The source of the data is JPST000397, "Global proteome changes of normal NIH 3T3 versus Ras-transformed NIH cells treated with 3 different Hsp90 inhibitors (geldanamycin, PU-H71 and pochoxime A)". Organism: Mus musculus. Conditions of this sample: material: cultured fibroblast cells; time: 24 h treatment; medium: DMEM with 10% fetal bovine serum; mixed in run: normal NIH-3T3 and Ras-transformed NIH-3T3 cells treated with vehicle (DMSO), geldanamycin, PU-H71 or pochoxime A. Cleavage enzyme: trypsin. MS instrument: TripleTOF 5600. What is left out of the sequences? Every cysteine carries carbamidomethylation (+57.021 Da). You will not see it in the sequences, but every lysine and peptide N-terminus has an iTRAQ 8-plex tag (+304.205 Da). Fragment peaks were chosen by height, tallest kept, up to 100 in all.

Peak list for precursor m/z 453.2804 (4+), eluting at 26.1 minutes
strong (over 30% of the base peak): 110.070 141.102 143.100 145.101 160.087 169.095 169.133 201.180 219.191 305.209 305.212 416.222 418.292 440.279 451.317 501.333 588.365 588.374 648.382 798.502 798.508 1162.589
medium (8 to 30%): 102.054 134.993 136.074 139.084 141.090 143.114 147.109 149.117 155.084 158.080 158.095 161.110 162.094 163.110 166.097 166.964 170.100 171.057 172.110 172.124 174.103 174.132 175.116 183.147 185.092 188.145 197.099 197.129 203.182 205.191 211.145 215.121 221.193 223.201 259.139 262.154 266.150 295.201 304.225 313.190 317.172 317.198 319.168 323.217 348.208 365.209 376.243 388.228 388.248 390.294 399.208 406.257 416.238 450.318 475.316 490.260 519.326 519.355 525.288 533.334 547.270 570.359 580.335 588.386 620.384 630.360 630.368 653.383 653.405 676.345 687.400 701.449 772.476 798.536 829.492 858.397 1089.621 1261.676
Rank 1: LTEPAPVPIHK
Assignment confidence: secure
Molecular formula: C70[13C]14H140N20[15N]2O21
Explained intensity: 25%
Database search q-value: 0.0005
From protein: Rab3 GTPase-activating protein catalytic subunit (Rab3gap1, Q80UJ7)
Residues: 367-377
Observed mass: 1809.092 Da
Marked peaks:
102.054,immonium E
110.070,immonium H
266.150,internal PAP
305.209,tag ion
388.248,y8³⁺
390.294,a1
418.292,b1
451.317,y1
501.333,b2-H2O
533.334,y7²⁺
570.359,y2-H2O
588.374,y2
620.384,a3
630.368,b3-H2O
648.382,b3
701.449,y3
798.508,y4